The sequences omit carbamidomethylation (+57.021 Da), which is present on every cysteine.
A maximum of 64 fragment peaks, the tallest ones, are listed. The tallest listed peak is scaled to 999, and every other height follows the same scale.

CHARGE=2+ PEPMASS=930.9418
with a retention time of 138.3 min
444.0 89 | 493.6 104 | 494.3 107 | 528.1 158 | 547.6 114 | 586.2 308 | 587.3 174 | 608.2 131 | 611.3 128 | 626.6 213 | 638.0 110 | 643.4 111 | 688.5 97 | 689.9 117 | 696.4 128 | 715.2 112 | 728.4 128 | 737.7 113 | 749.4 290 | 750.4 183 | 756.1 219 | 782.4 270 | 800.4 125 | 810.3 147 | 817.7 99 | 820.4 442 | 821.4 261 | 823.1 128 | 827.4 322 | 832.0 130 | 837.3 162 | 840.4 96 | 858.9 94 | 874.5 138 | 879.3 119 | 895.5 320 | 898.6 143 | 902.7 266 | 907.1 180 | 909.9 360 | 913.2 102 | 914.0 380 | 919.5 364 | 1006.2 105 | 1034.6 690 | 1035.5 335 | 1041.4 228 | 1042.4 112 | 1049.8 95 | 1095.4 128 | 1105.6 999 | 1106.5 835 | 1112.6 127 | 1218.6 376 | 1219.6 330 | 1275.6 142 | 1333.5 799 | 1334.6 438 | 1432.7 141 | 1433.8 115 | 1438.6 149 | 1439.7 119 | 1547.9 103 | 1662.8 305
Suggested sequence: AQNDVDIADVAYYFEK [0.99]
Mods: none
Calculated mass: 1859.8578 Da
Cleavages seen: 12 of 15
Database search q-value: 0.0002
Precursor neutral mass: 1859.869 Da
Peak labels:
  586.2 y4
  749.4 y5
  820.4 y6
  919.5 y7
  1034.6 y8
  1105.6 y9
  1218.6 y10
  1333.5 y11
  1432.7 y12
  1547.9 y13
  895.5 y15++
  528.1 b5
  643.4 b6
  827.4 b8
  1041.4 b10
  1112.6 b11
  1275.6 b12
  1438.6 b13
  810.3 b8-NH3
  1095.4 b11-NH3
  728.4 a7
  750.4 y5 iso1
  821.4 y6 iso1
  1035.5 y8 iso1
  1042.4 b10 iso1
  1106.5 y9 iso1
  1219.6 y10 iso1
  1334.6 y11 iso1
  1433.8 y12 iso1
  1439.7 b13 iso1

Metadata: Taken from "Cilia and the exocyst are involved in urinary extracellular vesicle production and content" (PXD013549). In terms of species, the sample is from Canis lupus familiaris. The digestion used trypsin. Data were collected on LTQ Orbitrap Elite. Expect fragment mass errors of up to 0.5 m/z.